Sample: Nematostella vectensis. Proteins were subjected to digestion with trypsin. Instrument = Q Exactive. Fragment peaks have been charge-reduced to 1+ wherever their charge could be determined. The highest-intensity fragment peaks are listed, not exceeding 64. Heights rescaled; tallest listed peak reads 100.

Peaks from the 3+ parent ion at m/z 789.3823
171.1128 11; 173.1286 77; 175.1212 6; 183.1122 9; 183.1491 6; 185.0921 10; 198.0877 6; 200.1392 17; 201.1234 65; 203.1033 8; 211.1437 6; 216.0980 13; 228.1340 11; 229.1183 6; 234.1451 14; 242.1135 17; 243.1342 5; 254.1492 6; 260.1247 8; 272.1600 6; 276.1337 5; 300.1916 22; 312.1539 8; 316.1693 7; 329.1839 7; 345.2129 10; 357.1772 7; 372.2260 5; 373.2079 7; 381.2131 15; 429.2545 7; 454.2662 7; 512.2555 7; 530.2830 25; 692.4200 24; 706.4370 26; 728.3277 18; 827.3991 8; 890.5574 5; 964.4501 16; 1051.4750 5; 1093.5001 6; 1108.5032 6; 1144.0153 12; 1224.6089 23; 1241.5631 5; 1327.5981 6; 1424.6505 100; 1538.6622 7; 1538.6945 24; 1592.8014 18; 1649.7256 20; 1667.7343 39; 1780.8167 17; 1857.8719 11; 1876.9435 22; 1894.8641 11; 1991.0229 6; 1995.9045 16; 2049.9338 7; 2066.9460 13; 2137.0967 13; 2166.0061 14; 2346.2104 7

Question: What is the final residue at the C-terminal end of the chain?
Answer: Lysine (K)

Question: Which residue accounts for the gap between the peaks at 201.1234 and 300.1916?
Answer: A gap of 99.0682 fits valine (V), residue mass 99.0684.

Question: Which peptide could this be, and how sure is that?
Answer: TVVATNIENPSFEHVSEMFSK, 99%

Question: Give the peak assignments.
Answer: internal VA 171.1128, a2 173.1286, b2-H2O 183.1122, internal PS 185.0921, internal TN-H2O 198.0877, internal NI-CO 200.1392, b2 201.1234, internal TN 216.0980, internal NI 228.1340, y2 234.1451, internal IE 243.1342, internal VAT-H2O 254.1492, internal VAT 272.1600, b3 300.1916, internal TNI 329.1839, internal NIE 357.1772, y3 381.2131, b5-H2O 454.2662, y4 512.2555, y6 728.3277, y7 827.3991, y8 964.4501, y9 1093.5001, y11 1327.5981, y12 1424.6505, y13 1538.6945, y14-H2O 1649.7256, y14 1667.7343, y15 1780.8167, y16 1894.8641, y17 1995.9045, y18-NH3 2049.9338, y18 2066.9460, y19 2166.0061

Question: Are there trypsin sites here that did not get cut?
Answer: No missed cleavages.

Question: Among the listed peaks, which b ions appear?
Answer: b2 and b3.

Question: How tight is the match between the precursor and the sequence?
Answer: Theoretical m/z = 789.3826, thus error = -0.4 ppm.

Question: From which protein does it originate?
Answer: La-related protein 6 (NEMVEDRAFT_v1g240405, A7RSK2), residues 173 to 193.